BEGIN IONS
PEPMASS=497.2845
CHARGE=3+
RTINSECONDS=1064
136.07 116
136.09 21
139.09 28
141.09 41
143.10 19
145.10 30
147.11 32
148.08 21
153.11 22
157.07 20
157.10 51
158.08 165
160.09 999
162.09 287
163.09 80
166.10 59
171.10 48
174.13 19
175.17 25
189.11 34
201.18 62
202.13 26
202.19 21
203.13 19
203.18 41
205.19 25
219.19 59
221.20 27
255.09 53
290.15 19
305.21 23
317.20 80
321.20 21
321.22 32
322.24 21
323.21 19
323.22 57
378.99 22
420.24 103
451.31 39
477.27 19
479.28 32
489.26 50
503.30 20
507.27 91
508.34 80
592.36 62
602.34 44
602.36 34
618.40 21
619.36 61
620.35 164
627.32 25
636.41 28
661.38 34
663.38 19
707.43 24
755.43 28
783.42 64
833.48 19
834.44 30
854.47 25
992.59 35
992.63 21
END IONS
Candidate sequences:
1. (itraq8)-DSLYAQGK(itraq8) (99%)
Mods: an iTRAQ 8-plex tag on the N-terminus and an iTRAQ 8-plex tag on K8 | Precursor mass error: -5.4 ppm | Matched intensity: 22% | Bond coverage: 6 of 7 | Neutral mass: 1488.832 Da
Fragment ions:
immonium Y: 136.07
intact tag: 305.21
b1: 420.24
y1: 451.31
a2: 479.28
b2-H2O: 489.26
b2: 507.27
y2: 508.34
a3: 592.36
b3: 620.35
y4: 707.43
b4: 783.42

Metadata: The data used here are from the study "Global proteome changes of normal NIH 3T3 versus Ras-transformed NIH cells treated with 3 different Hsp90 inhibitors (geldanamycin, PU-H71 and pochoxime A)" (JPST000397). Sample source (organism): Mus musculus. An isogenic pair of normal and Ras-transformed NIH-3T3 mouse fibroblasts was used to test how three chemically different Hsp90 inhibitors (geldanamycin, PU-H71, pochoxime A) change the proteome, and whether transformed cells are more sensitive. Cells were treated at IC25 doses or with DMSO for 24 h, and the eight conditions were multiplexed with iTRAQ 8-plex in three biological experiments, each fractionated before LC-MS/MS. Recorded for this sample: material: cultured fibroblast cells; time: 24 h treatment; medium: DMEM with 10% fetal bovine serum; mixed in run: normal NIH-3T3 and Ras-transformed NIH-3T3 cells treated with vehicle (DMSO), geldanamycin, PU-H71 or pochoxime A. Enzyme: trypsin. Instrument of acquisition: TripleTOF 5600.